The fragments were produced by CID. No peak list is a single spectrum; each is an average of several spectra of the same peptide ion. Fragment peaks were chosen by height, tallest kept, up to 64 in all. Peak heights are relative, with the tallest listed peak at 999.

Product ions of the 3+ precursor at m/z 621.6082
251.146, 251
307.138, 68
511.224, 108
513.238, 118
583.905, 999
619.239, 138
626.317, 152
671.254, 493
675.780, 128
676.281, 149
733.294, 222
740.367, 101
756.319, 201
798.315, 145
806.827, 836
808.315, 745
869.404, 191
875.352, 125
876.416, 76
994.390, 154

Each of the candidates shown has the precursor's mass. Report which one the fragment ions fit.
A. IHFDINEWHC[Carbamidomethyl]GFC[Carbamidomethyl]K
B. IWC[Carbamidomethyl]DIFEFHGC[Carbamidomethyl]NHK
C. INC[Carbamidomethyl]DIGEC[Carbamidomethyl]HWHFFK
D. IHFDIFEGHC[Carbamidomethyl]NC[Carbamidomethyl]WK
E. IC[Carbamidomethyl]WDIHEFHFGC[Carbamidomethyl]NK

It's A: IHFDINEWHC[Carbamidomethyl]GFC[Carbamidomethyl]K. Looking at matched b and y ions, we get 15 for A, 2 for B, 1 for C, 8 for D and 1 for E.

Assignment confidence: 99%
Interpreted peaks: 583.905 [y13^3+]; 806.827 [y12^2+]; 808.315 [y6]; 671.254 [y5]; 251.146 [b2]; 733.294 [y11^2+]; 869.404 [b7]; 994.390 [y7]; 626.317 [b5]; 676.281 [y10^2+ M+1]; 798.315 [y12-17^2+]; 619.239 [y9^2+]; 675.780 [y10^2+]; 875.352 [y13^2+]; 513.238 [b4]; 511.224 [y4]; 740.367 [b6]; 307.138 [y2]